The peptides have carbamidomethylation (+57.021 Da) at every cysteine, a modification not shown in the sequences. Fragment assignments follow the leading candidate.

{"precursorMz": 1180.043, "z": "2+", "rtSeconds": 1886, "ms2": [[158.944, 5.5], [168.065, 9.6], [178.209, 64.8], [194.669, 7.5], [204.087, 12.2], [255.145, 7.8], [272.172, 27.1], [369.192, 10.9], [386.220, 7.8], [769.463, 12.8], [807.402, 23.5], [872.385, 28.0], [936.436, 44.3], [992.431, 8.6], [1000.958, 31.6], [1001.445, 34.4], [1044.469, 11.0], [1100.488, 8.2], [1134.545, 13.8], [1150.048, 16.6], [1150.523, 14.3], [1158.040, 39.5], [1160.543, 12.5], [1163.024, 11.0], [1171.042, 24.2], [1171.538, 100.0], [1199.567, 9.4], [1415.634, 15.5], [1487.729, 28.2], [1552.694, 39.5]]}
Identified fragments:
y2	272.172
y3	386.220
y6	872.385
y8	1100.488
y9	1199.567
y11	1415.634
y12	1552.694
y14++	936.436
y15++	1000.958
b6	807.402
b9	1160.543
b12	1487.729
b16++	1044.469
y2-NH3	255.145
y3-NH3	369.192
y15-NH3++	992.431
p-H2O++	1171.042
p-NH3++	1171.538
Candidate sequences:
- TKEEYRHSEVVEYYCNPR (prob. 99%)
Modified residues: only the fixed ones; Elemental formula: C102H151N29O34S; Calculated monoisotopic mass: 2358.0699 Da; Share of listed intensity explained: 64%; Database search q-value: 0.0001; Protein: Complement factor H (EGK_01830, G7MF07); Residues: 618-635; Observed mass: 2358.071 Da; Order not shown by the fragments: T1-E3, Y5-R6, S8-E9, V11-E12, Y13-C15, P17-R18

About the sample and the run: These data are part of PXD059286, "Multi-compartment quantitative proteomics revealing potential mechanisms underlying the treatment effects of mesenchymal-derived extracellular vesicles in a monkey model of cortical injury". The material is from Macaca mulatta. Sample conditions: material: depleted plasma; health: cortical injury of primary motor cortex; time: 14 days after injury (before second infusion). The proteins were cleaved with trypsin. Fragment spectra were generated by HCD and measured on Orbitrap Fusion Lumos.